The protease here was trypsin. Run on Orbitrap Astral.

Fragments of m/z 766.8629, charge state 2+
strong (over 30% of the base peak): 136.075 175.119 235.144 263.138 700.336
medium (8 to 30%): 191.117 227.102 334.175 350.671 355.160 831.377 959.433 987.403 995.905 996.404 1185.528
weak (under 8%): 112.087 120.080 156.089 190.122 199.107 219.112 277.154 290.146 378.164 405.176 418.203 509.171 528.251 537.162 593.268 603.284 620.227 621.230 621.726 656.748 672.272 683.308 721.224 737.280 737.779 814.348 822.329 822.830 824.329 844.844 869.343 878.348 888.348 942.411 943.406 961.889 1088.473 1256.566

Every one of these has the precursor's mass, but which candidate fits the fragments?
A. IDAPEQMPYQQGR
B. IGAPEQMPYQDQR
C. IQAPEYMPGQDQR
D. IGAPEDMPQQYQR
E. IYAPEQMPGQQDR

IYAPEQMPGQQDR (E). In terms of matched b and y ions, the counts are 1 for A, 2 for B, 6 for C, 1 for D and 13 for E.

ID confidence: 99%
Interpreted peaks:
112.09	immonium R-NH3
136.08	immonium Y
175.12	y1
199.11	int. PE-CO
227.10	int. PE
277.15	b2
290.15	y2
350.67	y6 2+
355.16	int. PEQ
418.20	y3
528.25	y4-H2O
593.27	y10 2+
603.28	y5
683.31	y6-NH3
700.34	y6
814.35	y7-NH3
831.38	y7
942.41	y8-NH3
943.41	y8-NH3 13C
959.43	y8
1088.47	y9
1185.53	y10
1256.57	y11